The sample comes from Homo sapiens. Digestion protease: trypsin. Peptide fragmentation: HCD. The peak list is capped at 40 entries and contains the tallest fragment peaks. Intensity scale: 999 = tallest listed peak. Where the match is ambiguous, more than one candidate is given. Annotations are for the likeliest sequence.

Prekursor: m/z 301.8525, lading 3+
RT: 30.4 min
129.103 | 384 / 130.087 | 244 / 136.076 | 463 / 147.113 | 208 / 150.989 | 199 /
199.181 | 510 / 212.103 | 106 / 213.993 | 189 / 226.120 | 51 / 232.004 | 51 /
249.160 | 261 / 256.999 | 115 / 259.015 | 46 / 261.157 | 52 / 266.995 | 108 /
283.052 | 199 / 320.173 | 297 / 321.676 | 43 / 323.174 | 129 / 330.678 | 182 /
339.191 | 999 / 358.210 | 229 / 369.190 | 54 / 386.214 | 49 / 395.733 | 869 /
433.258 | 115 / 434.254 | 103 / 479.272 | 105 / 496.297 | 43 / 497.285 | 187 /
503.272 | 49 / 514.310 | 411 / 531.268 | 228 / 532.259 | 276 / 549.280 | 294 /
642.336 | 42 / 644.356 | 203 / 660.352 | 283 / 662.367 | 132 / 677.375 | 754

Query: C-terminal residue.
K = lysine.

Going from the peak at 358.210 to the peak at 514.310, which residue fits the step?
Gap: 156.100 | Match: arginine (R) | Residue mass: 156.101

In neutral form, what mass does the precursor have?
Using (m/z − 1.00728) × 3, the mass is 902.536 Da.

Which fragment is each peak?
147.11: y1, 261.16: y2, 358.21: y3, 514.31: y4, 677.38: y5, 339.19: y5++, 395.73: y6++, 129.10: y1-H2O, 130.09: y1-NH3, 497.29: y4-NH3, 660.35: y5-NH3, 330.68: y5-NH3++, 199.18: a2, 212.10: int. PN, 320.17: int. YR, 433.26: int. LYR, 531.27: int. YRPN, 136.08: Imm-Y

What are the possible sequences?
LLYRPNK, probability 99%

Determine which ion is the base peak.
m/z 339.191 represents y5++, namely the last 5 residues (YRPNK), charge 2+.

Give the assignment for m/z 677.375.
The ion y5 accounts for m/z 677.375: the last 5 residues (YRPNK), charge 1+.